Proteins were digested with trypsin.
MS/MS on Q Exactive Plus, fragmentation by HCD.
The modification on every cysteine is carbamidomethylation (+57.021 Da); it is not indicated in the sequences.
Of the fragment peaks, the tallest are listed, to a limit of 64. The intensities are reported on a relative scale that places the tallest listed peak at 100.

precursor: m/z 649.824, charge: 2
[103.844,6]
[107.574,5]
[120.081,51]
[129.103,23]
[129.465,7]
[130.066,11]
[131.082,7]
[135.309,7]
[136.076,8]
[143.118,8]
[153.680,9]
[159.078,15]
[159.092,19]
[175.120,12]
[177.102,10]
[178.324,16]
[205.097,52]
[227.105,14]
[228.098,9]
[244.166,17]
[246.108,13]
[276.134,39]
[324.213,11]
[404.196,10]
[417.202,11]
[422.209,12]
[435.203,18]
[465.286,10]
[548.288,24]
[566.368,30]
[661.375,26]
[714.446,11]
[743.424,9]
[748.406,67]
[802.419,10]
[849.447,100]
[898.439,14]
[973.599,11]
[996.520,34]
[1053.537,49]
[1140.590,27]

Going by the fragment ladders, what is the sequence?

Precursor m/z 649.824 at 2+ works out to 1297.633 Da neutral mass.

The y ladder begins at 19.018 (water plus a proton) and is read from the C-terminus:
y1 175.120: +156.102 = R
y3 435.203: +260.083 = a mass that would fit E + M
y4 548.288: +113.085 = L/I
y5 661.375: +113.087 = L/I
y6 748.406: +87.031 = S
y7 849.447: +101.041 = T
y8 996.520: +147.073 = F
y9 1053.537: +57.017 = G
Between the last y ion and the whole peptide (MH+): 245.10 = a gap that this step does not resolve

Start at 1.007 (a proton) and follow the b series from the N-terminus:
b2 159.078: +158.071 = a mass that would fit A + S, or G + T
b3 246.108: +87.030 = S

Together the steps give [158.071]SGFTSLL[260.083]R, with each open stretch written as its mass. L stands for leucine or isoleucine, which have the same mass.

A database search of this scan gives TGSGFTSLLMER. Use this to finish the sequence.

158.071 = TG (calculated 158.069)
260.083 = ME (calculated 260.083)
Calculated mass 1297.634 Da; observed 1297.633 Da.

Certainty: high
Annotated peaks:
  175.120 y1
  435.203 y3
  548.288 y4
  661.375 y5
  748.406 y6
  849.447 y7
  996.520 y8
  1053.537 y9
  1140.590 y10
  159.078 b2
  246.108 b3
  228.098 b3-H2O
  131.082 a2
  177.102 GF-CO internal
  205.097 GF internal
  120.081 imm F